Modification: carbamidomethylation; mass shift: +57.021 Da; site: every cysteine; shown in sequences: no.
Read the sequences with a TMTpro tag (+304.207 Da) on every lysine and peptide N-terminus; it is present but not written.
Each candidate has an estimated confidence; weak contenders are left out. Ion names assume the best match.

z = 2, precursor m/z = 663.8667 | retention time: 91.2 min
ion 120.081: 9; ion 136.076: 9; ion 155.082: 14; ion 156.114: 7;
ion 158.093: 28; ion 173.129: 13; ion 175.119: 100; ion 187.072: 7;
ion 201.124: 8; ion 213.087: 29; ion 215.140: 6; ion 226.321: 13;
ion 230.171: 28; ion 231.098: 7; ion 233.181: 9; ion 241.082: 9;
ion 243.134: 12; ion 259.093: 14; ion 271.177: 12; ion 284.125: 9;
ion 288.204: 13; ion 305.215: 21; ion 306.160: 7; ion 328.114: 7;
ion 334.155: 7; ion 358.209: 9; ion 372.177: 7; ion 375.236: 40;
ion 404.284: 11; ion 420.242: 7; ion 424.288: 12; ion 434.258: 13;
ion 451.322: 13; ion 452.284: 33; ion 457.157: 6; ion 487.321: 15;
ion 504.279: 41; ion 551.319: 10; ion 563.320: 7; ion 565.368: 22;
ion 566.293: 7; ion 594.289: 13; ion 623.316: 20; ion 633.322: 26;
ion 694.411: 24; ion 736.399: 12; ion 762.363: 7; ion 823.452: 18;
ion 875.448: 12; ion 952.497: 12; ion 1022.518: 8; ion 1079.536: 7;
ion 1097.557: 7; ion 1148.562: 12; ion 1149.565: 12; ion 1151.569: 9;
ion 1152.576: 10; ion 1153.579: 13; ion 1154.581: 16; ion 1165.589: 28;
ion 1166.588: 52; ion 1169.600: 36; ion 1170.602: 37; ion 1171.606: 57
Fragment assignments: y1 +R at 175.119, y2 +L at 288.204, y3 +S at 375.236, y4 +E at 504.279, y5 +E at 633.322, y6 +E at 762.363, y7 +I at 875.448, b1 +F at 452.284, b2 +I at 565.368, b3 +E at 694.411, b4 +E at 823.452, b5 +E at 952.497, y1-NH3 at 158.093, y2-NH3 at 271.177, y3-NH3 at 358.209, a1 at 424.288, int IEE at 372.177, immonium F at 120.081, whole tag at 305.215
Candidate: FIEEESLR
ID confidence: 0.99
Could also be: none close
Molecular formula: C53[13C]7H96N12[15N]2O19
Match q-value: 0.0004

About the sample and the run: This one is from Rattus norvegicus. Recorded for this sample: material: whole brain. Protease: trypsin. Instrument and fragmentation method: Orbitrap Fusion, HCD.